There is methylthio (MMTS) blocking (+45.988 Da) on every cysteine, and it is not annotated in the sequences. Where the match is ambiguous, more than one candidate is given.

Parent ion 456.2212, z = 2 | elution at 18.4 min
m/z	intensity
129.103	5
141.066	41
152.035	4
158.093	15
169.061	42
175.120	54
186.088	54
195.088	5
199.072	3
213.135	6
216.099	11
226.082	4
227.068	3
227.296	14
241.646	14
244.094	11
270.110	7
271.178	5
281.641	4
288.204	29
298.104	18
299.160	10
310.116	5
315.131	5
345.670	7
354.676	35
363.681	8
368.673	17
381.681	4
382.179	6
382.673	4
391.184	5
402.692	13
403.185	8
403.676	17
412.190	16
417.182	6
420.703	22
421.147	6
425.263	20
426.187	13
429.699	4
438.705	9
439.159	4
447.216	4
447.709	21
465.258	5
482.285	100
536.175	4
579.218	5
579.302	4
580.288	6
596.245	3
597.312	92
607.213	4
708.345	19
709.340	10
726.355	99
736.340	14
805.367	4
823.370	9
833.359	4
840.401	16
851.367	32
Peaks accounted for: 175.120 [y1], 288.204 [y2], 425.263 [y3], 482.285 [y4], 241.646 [y4 2+], 597.312 [y5], 299.160 [y5 2+], 726.355 [y6], 363.681 [y6 2+], 840.401 [y7], 420.703 [y7 2+], 186.088 [b2], 315.131 [b3], 271.178 [y2-NH3], 465.258 [y4-NH3], 579.302 [y5-H2O], 580.288 [y5-NH3], 708.345 [y6-H2O], 354.676 [y6-H2O 2+], 823.370 [y7-NH3], 412.190 [y7-NH3 2+], 169.061 [b2-NH3], 298.104 [b3-NH3], 607.213 [b6-NH3], 158.093 [a2], 447.216 [precursor-H2O 2+], 447.709 [precursor-NH3 2+], 195.088 [int GH], 216.099 [int NE-CO], 226.082 [int NE-H2O], 244.094 [int NE], 310.116 [int DGH], 439.159 [int EDGH]
First choice: ANEDGHIR, 99%
Modifications: none
Formula: C36H58N14O14
Calculated mass: 910.4257 Da
Intensity explained: 73%
Precursor neutral mass: 910.428 Da

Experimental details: The sample analysed here came from Arabidopsis thaliana. Conditions of this sample: strain: Col-0; material: seedlings, 7-day-old; extract: streptavidin pull-down of biotinylated proteins, on-bead trypsin digest. Cleaved with trypsin. These are HCD spectra acquired on Orbitrap Exploris 480.